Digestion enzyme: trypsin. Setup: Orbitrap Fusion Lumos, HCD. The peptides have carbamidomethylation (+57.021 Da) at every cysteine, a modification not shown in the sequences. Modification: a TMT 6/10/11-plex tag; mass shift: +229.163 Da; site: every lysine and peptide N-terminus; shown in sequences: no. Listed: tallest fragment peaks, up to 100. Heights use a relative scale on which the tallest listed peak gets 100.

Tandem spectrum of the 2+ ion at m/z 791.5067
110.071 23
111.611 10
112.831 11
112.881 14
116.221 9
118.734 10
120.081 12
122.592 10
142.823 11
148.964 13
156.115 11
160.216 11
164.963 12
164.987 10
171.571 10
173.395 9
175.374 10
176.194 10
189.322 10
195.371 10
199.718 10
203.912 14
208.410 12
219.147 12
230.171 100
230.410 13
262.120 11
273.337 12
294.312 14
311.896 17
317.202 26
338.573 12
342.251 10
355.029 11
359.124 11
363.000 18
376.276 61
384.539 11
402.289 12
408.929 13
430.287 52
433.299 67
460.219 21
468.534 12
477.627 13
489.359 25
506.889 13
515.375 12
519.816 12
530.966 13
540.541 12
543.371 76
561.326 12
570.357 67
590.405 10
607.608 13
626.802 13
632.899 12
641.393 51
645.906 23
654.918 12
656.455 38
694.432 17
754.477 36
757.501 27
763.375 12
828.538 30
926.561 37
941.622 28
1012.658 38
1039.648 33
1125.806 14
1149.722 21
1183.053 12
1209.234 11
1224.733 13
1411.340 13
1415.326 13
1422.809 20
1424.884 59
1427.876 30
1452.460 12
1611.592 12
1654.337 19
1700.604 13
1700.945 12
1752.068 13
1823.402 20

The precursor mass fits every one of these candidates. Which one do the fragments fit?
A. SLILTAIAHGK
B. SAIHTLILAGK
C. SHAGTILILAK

A, which is SLILTAIAHGK. For the b and y ions, the match counts are 16 for A, 4 for B and 2 for C.

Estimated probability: 99%
Annotated peaks:
Imm-H	110.071
tag ion	230.171
b1	317.202
y1	376.276
a2	402.289
b2	430.287
y2	433.299
a3	515.375
b3	543.371
y3	570.357
y4	641.393
b4	656.455
y5	754.477
b5	757.501
b6	828.538
y7	926.561
b7	941.622
b8	1012.658
y8	1039.648
b9	1149.722